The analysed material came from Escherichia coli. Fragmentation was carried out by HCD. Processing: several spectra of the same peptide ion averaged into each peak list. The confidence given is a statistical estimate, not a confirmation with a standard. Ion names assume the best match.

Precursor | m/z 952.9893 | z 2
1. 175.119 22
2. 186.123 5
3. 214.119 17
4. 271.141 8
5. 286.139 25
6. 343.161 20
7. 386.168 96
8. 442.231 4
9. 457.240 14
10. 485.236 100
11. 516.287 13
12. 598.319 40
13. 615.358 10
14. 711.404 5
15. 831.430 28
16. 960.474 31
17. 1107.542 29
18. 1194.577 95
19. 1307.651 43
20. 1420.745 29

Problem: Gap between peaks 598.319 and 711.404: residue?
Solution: Gap 113.085: leucine or isoleucine (L/I), residue mass 113.084.

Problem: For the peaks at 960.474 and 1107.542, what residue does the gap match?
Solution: With a residue mass of 147.068, phenylalanine (F) matches the gap of 147.068.

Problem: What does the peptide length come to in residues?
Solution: It contains 17 residues.

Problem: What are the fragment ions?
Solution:
- 175.119: y1
- 516.287: y4
- 615.358: y5
- 831.430: y7
- 960.474: y8
- 1107.542: y9
- 1194.577: y10
- 1307.651: y11
- 1420.745: y12
- 214.119: b2
- 271.141: b3
- 386.168: b4
- 485.236: b5
- 598.319: b6
- 711.404: b7
- 186.123: a2
- 457.240: a5
- 286.139: internal-LGD
- 343.161: internal-EVN

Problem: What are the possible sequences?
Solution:
* (+43.01)-GLGDVLISFESEVNNIR, probability 99%

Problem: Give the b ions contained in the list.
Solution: b2, b3, b4, b5, b6 and b7.

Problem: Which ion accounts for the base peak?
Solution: For m/z 485.236, the assignment is b5: the first 5 residues (GLGDV), charge 1+.

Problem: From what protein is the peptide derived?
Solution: Thiosulfate-binding protein (cysP, P16700), residues 209 to 225.

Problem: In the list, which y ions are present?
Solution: y1, y4, y5, y7, y8, y9, y10, y11 and y12.